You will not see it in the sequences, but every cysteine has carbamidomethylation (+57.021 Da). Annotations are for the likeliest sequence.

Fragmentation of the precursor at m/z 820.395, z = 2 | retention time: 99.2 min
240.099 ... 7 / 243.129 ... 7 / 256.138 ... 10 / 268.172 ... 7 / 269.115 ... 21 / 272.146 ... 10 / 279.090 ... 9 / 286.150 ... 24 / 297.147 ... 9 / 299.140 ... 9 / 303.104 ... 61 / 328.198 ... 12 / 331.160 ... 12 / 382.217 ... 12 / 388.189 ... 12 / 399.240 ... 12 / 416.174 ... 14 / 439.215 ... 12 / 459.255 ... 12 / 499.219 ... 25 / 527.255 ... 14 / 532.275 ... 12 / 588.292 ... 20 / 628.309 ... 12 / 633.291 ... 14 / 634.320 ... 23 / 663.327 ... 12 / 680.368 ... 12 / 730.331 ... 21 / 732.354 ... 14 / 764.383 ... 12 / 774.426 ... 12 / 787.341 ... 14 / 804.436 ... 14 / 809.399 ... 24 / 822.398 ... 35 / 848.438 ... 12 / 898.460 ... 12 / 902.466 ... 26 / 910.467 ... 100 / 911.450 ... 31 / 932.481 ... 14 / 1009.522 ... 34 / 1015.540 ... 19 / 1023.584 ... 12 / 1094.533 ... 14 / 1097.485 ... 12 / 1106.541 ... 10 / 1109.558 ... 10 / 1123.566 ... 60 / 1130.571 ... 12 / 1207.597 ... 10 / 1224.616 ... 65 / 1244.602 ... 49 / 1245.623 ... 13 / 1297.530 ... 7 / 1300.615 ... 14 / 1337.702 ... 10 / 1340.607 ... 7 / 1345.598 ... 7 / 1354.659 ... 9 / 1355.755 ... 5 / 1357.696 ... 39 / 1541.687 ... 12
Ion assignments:
303.104: b_2
388.189: a_3
499.219: b_4-H2O
663.327: y_6-NH3
680.368: y_6
730.331: b_6
809.399: y_7
910.467: y_8
1009.522: y_9
1106.541: y_10-NH3
1123.566: y_10
1207.597: y_11-NH3
1224.616: y_11
1337.702: y_12
Possible sequences:
#1 (ac)-MEITNVTEYDAIAK (high)
Modifications: acetylation on the N-terminus | Chemical formula: C71H114N16O26S | Theoretical neutral mass: 1638.7811 Da | Explained intensity: 38% | Bond coverage: 7 of 13 | Order not shown by the fragments: M1-E2, Y9-K14

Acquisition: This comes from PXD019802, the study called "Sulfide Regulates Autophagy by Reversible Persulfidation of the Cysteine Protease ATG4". The origin of the sample is Arabidopsis thaliana. The study asks whether hydrogen sulfide controls autophagy in Arabidopsis through persulfidation of the cysteine protease ATG4. For proteomics, leaves of soil-grown wild-type plants sprayed with water or abscisic acid (ABA) for 0, 3 and 6 h were enriched for persulfidated proteins. Three biological replicates were analysed by DDA and SWATH-MS. Experimental condition: genotype: wild type; material: leaf; treatment: abscisic acid; time: 3 h; medium: soil; extract: persulfidated proteins (tag-switch, streptavidin enrichment). Digestion enzyme: trypsin. Run on TripleTOF 5600.